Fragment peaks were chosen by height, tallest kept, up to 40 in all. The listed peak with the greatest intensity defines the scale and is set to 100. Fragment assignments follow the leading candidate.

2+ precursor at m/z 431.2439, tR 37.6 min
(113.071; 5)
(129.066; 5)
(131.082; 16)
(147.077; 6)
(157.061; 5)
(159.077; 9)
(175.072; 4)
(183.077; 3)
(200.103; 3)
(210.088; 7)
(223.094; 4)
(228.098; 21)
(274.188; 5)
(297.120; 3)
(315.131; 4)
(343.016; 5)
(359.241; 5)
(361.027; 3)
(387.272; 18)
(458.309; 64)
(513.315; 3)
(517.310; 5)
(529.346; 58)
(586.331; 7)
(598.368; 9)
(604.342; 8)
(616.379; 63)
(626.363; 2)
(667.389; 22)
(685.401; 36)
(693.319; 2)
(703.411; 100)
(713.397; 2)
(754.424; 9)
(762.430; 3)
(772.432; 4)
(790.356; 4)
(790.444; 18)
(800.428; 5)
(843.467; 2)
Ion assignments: 274.188 y2, 387.272 y3, 458.309 y4, 529.346 y5, 616.379 y6, 703.411 y7, 790.444 y8, 159.077 b2, 598.368 y6-H2O, 685.401 y7-H2O, 772.432 y8-H2O, 228.098 b3-H2O, 315.131 b4-H2O, 131.082 a2, 147.077 internal SS-CO, 157.061 internal SS-H2O, 175.072 internal SS
Candidates, best first:
1. ASSSAALRV [99%]
PTMs: none | Chemical formula: C35H64N12O13 | Calculated monoisotopic mass: 860.4716 Da | Intensity explained: 79% | Cleavages seen: 7 of 8 | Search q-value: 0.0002 | From protein: Obscurin (OBSCN, Q5VST9) | Position in protein: 1975-1983 | Taxon: Homo sapiens | Neutral mass: 860.473 Da | Stretches of unproven order: R8-V9

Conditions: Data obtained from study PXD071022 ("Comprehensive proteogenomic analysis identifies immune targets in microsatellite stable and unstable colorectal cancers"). The biological material was derived from Homo sapiens. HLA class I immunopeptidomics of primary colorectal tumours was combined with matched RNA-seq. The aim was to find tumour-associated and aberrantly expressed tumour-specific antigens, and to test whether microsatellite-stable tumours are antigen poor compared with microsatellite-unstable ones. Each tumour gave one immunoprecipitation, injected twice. Recorded for this sample: material: primary tumor tissue (colon); clinical group: gastrointestinal stromal tumor; extract: HLA class I peptides (W6/32 immunoprecipitation). The peptides went into the measurement without being digested by a protease. MS instrument: Orbitrap Ascend.